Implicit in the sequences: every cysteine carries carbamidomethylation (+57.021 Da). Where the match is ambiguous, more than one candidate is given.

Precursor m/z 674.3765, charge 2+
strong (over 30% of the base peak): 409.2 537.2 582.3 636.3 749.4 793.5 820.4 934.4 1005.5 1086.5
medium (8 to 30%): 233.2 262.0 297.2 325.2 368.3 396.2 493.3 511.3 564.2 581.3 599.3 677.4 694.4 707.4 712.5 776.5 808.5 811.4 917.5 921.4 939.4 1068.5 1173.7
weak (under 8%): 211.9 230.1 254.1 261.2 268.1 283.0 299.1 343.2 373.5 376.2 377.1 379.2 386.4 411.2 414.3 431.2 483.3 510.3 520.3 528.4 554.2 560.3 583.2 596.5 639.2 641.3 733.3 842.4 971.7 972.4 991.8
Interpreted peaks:
  230.1 b3
  262.0 y2
  325.2 b4-H2O
  343.2 b4
  396.2 b5-H2O
  409.2 y3
  414.3 b5
  510.3 b6-H2O
  511.3 b6-NH3
  537.2 y4
  581.3 b7-H2O
  582.3 b7-NH3
  583.2 b7-NH3 iso1
  599.3 b7
  636.3 y5
  712.5 b8
  749.4 y6
  793.5 b9-H2O
  811.4 b9
  820.4 y7
  917.5 y8-NH3
  921.4 b10-H2O
  934.4 y8
  939.4 b10
  1005.5 y9
  1068.5 b11-H2O
  1086.5 b11
  1173.7 b12
Candidates:
1. AGTLANALVQFSR | almost certain
Mods: none
Molecular formula: C59H98N18O18
Theoretical neutral mass: 1346.7306 Da
Error: +5.8 ppm
Share of listed intensity explained: 75%
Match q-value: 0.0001
Observed mass: 1346.738 Da
Residues the ladder does not order: A1-T3

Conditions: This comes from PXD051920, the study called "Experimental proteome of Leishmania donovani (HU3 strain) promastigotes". Sample species: Leishmania donovani. Recorded for this sample: strain: HU3; material: promastigote cells; time: mid-logarithmic growth phase; medium: RPMI with 10% fetal bovine serum and hemin. Protease used: trypsin. Data acquired on LTQ Orbitrap Velos. Fragment m/z values are accurate only to about 0.5.